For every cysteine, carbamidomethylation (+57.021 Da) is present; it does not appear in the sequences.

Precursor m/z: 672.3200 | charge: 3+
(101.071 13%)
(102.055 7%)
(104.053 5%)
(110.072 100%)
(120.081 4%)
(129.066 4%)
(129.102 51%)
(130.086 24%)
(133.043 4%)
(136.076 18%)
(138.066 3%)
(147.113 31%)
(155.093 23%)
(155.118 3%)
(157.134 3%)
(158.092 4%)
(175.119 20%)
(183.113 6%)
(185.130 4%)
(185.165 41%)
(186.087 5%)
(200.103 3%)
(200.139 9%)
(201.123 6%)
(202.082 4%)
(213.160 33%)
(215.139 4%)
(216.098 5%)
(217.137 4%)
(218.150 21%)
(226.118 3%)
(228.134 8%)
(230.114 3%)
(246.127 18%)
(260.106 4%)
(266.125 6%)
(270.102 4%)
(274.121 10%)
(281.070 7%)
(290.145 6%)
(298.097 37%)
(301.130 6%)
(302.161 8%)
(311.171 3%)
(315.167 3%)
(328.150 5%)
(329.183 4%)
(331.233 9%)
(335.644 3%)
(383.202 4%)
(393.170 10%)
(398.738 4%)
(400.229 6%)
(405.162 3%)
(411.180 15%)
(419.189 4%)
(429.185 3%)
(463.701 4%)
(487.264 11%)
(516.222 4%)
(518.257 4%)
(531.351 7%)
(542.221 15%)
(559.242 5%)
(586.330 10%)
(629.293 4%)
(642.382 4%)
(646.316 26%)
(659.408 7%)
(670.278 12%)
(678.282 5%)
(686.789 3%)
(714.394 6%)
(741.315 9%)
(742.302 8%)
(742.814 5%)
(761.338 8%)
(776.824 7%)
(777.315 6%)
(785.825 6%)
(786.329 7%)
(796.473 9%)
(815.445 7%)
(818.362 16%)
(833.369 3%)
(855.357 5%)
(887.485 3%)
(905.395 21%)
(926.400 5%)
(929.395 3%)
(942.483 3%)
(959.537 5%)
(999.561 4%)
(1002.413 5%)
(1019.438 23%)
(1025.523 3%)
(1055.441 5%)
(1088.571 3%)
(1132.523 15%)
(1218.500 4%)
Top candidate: HCIMQANAEYHQSILAK picked at isotope +1
How sure: high
Mods: only the fixed ones
Chemical formula: C86H136N26O26S2
Observed mass: 2013.938 Da (M+1 peak)
Assignments:
- 110.072: imm H
- 129.102: y1-H2O
- 298.097: b2
- 147.113: y1
- 130.086: y1-NH3
- 218.150: y2
- 136.076: imm Y
- 246.127: internal CI-CO
- 542.221: b4
- 411.180: b3
- 101.071: imm Q
- 670.278: b5
- 274.121: internal CI
- 393.170: b3-H2O
- 741.315: b6
- 200.139: y2-H2O
- 331.233: y3
- 796.473: y7
- 531.351: y5
- 786.329: b13++ iso1
- 102.055: imm E
- 776.824: b13-H2O++
- 659.408: y6
- 777.315: b13-NH3++
- 785.825: b13++
- 301.130: internal YH
- 266.125: internal HQ
- 201.123: y2-NH3
- 1055.441: b9
- 186.087: internal AN
- 926.400: b8
- 855.357: b7
- 959.537: y8
- 678.282: b11++
- 104.053: imm M
- 216.098: internal QS
- 398.738: y7++
- 260.106: internal MQ
- 1218.500: b10
- 463.701: b8++
- 270.102: a2
- 642.382: y6-NH3
- 329.183: internal QSI
- 158.092: internal AN-CO
- 185.130: internal LA
- 516.222: internal YHQS
- 133.043: imm C(cam)
- 335.644: b5++
- 200.103: internal QA
- 311.171: internal QSI-H2O
- 833.369: b14-H2O++
- 157.134: internal LA-CO
- 1088.571: y9
- 429.185: internal YHQ
- 405.162: internal CIM

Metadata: The sample was obtained from Homo sapiens. Conditions of this sample: material: peripheral blood mononuclear cells; treatment: inflammatory stimulation plus dexamethasone; extract: cytoplasmic proteins. The protease here was trypsin. The experiment used HCD for fragmentation.